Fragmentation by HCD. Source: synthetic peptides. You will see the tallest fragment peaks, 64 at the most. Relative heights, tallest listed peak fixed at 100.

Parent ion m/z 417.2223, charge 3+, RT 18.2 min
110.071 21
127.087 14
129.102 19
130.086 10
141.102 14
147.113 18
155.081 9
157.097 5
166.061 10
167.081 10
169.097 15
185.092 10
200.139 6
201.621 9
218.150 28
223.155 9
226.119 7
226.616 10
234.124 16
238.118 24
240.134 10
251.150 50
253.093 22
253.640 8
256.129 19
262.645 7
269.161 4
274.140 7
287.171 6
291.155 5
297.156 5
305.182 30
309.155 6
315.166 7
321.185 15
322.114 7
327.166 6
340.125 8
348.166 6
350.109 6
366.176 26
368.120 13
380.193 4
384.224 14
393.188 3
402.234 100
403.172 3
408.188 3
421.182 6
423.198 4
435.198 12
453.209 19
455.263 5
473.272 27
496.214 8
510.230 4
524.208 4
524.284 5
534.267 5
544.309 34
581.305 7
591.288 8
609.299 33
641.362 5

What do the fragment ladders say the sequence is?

The neutral mass of the precursor (m/z 417.2223, 3+) is 1248.645 Da.

y-ion series, C-terminus onward, starting at 19.018 (water plus a proton):
y1 147.113: +128.095 = K
y2 218.150: +71.037 = A
y3 305.182: +87.032 = S
y4 402.234: +97.052 = P
y5 473.272: +71.038 = A
y6 544.309: +71.037 = A
y7 641.362: +97.053 = P
Subtract the last y ion from the whole peptide (MH+): 608.29 = a stretch that the mass alone does not identify

b series (read from the N-terminus; start 1.007, a proton):
b2 251.150: +250.143 = perhaps H + L/I (order unknown)
b3 366.176: +115.026 = D
b4 453.209: +87.033 = S
b 609.299: +156.090 = perhaps R, or G + V (order unknown)

These steps get as far as <250.143>DS<156.090>PAAPSAK, leaving the gaps open.

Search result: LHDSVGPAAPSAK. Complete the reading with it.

Gap 250.143 -> LH (250.143)
Gap 156.090 -> VG (156.090)
The whole peptide comes to 1248.646 Da, against 1248.645 measured.

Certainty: 0.99
Fragment matches: 402.234 -> y4, 251.150 -> b2, 544.309 -> y6, 609.299 -> b6, 305.182 -> y3, 218.150 -> y2, 473.272 -> y5, 366.176 -> b3, 238.118 -> int(APS-18), 253.093 -> int(HD), 110.071 -> imm. H, 256.129 -> int(APS), 453.209 -> b4, 129.102 -> y1-18, 147.113 -> y1, 169.097 -> int(PA), 321.185 -> y7^2, 384.224 -> y4-18, 127.087 -> int(GP-28), 141.102 -> int(PA-28), 435.198 -> b4-18, 167.081 -> int(PS-18), 240.134 -> int(PAA), 185.092 -> int(PS), 130.086 -> y1-17, 155.081 -> int(GP), 201.621 -> y4^2, 223.155 -> a2, 340.125 -> int(HDS), 591.288 -> b6-18, 226.119 -> int(GPA), 322.114 -> int(HDS-18), 581.305 -> a6, 348.166 -> b3-18, 327.166 -> int(AAPS), 287.171 -> y3-18, 200.139 -> y2-18, 534.267 -> b5-18, 641.362 -> y7, 455.263 -> y5-18, 297.156 -> int(GPAA), 157.097 -> int(VG), 380.193 -> b8-18^2